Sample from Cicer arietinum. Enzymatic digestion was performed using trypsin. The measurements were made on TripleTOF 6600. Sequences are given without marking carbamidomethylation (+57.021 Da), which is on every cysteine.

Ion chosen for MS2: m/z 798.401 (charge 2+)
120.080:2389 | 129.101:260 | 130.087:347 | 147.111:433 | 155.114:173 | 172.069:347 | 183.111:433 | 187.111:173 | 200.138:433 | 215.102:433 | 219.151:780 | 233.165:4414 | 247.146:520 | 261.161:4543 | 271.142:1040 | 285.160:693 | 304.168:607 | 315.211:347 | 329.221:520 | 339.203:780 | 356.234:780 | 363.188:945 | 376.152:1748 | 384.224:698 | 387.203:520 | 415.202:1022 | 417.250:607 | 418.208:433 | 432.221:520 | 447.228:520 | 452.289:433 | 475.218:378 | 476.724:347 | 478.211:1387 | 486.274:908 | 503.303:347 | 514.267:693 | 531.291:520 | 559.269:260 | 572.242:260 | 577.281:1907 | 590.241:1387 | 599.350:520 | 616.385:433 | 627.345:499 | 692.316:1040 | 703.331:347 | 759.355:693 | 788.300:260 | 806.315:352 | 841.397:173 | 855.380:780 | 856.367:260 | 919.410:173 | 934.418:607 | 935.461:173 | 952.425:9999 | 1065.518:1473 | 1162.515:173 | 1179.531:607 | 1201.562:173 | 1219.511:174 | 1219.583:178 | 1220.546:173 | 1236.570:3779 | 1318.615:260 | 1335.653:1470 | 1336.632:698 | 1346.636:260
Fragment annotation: 147.111 -> y1+ | 363.188 -> y3+ | 478.211 -> y4+ | 577.281 -> y5+ | 692.316 -> y6+ | 855.380 -> y7+ | 952.425 -> y8+ | 476.724 -> y8++ | 1065.518 -> y9+ | 1179.531 -> y10+ | 1236.570 -> y11+ | 1335.653 -> y12+ | 261.161 -> b2+ | 417.250 -> b4+ | 531.291 -> b5+ | 129.101 -> y1-H2O+ | 130.087 -> y1-NH3+ | 559.269 -> y5-H2O+ | 934.418 -> y8-H2O+ | 1162.515 -> y10-NH3+ | 1318.615 -> y12-NH3+ | 514.267 -> b5-NH3+ | 627.345 -> b6-NH3+ | 233.165 -> a2+ | 215.102 -> internal DV | 219.151 -> internal FV-CO | 247.146 -> internal FV | 271.142 -> internal VGN | 304.168 -> internal FVG | 376.152 -> internal PYD | 384.224 -> internal VGNL | 418.208 -> internal FVGN | 475.218 -> internal PYDV | 120.080 -> imm. F
Call: LFVGNLPYDVDSEK
Conf.: high, 99%
Chemical formula: C73H110N16O24
Matched intensity: 75%
Backbone bonds with an ion: 11 of 13
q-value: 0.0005
Taxon: Cicer arietinum
Neutral mass: 1594.787 Da
Residues whose order the peaks leave open: L1-F2, S12-E13